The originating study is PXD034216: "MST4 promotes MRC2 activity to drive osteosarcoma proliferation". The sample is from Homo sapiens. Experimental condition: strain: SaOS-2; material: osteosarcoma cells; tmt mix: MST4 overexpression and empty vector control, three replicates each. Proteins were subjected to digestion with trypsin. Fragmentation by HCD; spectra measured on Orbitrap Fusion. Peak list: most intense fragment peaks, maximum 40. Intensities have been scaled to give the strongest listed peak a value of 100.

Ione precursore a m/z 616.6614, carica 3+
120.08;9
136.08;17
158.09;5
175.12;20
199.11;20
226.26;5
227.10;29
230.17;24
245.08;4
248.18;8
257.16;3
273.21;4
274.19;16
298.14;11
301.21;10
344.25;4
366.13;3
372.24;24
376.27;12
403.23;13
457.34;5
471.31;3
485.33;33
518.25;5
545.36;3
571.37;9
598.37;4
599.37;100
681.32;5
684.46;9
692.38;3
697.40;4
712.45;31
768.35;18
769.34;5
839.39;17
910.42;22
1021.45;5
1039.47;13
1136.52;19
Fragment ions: 175.12 = y1+ +R, 274.19 = y2+ +V, 403.23 = y3+ +E, 518.25 = y4+ +D, 681.32 = y5+ +Y, 768.35 = y6+ +S, 839.39 = y7+ +A, 910.42 = y8+ +A, 1039.47 = y9+ +E, 1136.52 = y10+ +P, 301.21 = b1+ +(tmt)-A, 372.24 = b2+ +A, 485.33 = b3+ +L, 599.37 = b4+ +N, 712.45 = b5+ +L, 158.09 = y1-NH3+, 257.16 = y2-NH3+, 1021.45 = y9-H2O+, 273.21 = a1+, 344.25 = a2+, 684.46 = a5+, 199.11 = int(PE-CO), 227.10 = int(PE), 245.08 = int(DE), 298.14 = int(PEA), 366.13 = int(SYD), 136.08 = Imm-Y, 230.17 = cleaved tag
Proposed peptides:
1) (tmt)-AALNLPEAASYDEVR - 99%
Mods: a TMT 6/10/11-plex tag on the N-terminus
Elemental formula: C78[13C]4H131N20[15N]O27
Monoisotopic mass: 1846.9628 Da
Explained intensity: 87%
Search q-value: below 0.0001
From protein: DNA-directed RNA polymerase I subunit RPA1 (POLR1A, O95602)
Protein's organism: Homo sapiens
Observed mass: 1846.962 Da
Order not fixed by the main ion series: none